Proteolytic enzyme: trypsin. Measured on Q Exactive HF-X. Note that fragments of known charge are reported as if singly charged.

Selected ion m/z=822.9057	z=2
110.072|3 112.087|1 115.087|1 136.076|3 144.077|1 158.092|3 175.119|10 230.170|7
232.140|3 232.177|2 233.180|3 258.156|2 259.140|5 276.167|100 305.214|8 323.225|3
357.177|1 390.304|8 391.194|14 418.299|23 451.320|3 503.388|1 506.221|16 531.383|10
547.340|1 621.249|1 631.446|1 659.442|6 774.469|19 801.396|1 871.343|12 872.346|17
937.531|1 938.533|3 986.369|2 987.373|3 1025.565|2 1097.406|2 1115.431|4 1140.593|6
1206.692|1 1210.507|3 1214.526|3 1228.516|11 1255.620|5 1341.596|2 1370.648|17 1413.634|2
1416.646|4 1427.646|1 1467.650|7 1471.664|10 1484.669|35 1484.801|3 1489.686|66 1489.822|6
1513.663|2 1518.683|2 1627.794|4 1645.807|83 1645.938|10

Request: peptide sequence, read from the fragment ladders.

Since the precursor at m/z 822.9057 has charge 2+, its neutral mass is 1643.797 Da.

We read the y series from the C-terminus, starting from water plus a proton (19.018):
y1 175.119: +156.101 = R
y2 276.167: +101.048 = T
y3 391.194: +115.027 = D
y4 506.221: +115.027 = D
y5 621.249: +115.028 = D
y7 871.343: +250.094 = a gap, perhaps S + Y
y8 986.369: +115.026 = D
MH+ exceeds the last y ion by 658.44, corresponding to an open gap

b series | from N-terminus | start H+ (1.007):
b1 418.299: +417.292 = L/I with the terminal +304.21
b2 531.383: +113.084 = L/I
b3 659.442: +128.059 = Q
b4 774.469: +115.027 = D
b5 937.531: +163.062 = Y

From b 937.531, y 621.249 and the neutral mass: 87.03 = S

The spectrum is assigned to [+304.2071]-LLQDYSDDDTR, calculated mass 1643.796 Da. The ladders do not distinguish L from I.

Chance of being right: 99%
Interpreted peaks:
112.087 → R-NH3 immonium
136.076 → Y immonium
158.092 → y_1-NH3+
175.119 → y_1+
258.156 → y_2-H2O+
259.140 → y_2-NH3+
276.167 → y_2+
305.214 → intact tag
357.177 → internal LQD
390.304 → a_1+
391.194 → y_3+
418.299 → b_1+
503.388 → a_2+
506.221 → y_4+
531.383 → b_2+
621.249 → y_5+
631.446 → a_3+
659.442 → b_3+
774.469 → b_4+
871.343 → y_7+
937.531 → b_5+
986.369 → y_8+
1097.406 → y_9-NH3+